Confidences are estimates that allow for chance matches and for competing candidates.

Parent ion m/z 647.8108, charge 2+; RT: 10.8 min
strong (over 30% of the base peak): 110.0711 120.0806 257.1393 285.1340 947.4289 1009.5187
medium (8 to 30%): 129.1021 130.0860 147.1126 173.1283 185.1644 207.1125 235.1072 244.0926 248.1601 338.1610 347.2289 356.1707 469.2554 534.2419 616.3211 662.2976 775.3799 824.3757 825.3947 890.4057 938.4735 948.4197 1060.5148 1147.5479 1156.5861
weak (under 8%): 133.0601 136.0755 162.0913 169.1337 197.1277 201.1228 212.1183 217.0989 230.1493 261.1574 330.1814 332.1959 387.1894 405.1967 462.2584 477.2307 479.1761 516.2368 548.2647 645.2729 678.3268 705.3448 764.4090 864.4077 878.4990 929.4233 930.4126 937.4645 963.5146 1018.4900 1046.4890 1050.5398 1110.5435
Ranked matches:
* FSIGDLQEEEK (99%)
Molecular formula: C56H87N13O22 | Calculated mass: 1293.6089 Da | Mass error: -1.4 ppm | Intensity explained: 38% | Cleavages seen: 9 of 10 | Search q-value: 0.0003
Ion assignments: 947.4289 -> y8, 120.0806 -> Imm-F, 1060.5148 -> y9, 207.1125 -> a2, 235.1072 -> b2, 147.1126 -> y1, 775.3799 -> y6, 1147.5479 -> y10, 662.2976 -> y5, 890.4057 -> y7, 129.1021 -> y1-H2O, 534.2419 -> y4, 130.0860 -> y1-NH3, 387.1894 -> y3-H2O, 645.2729 -> y5-NH3, 929.4233 -> y8-H2O, 405.1967 -> y3, 330.1814 -> b3-H2O, 217.0989 -> b2-H2O

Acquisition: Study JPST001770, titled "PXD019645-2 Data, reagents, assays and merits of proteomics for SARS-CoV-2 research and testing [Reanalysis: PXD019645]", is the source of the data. Digested with trypsin. The mass spectrometer used for acquisition was Orbitrap Fusion Lumos.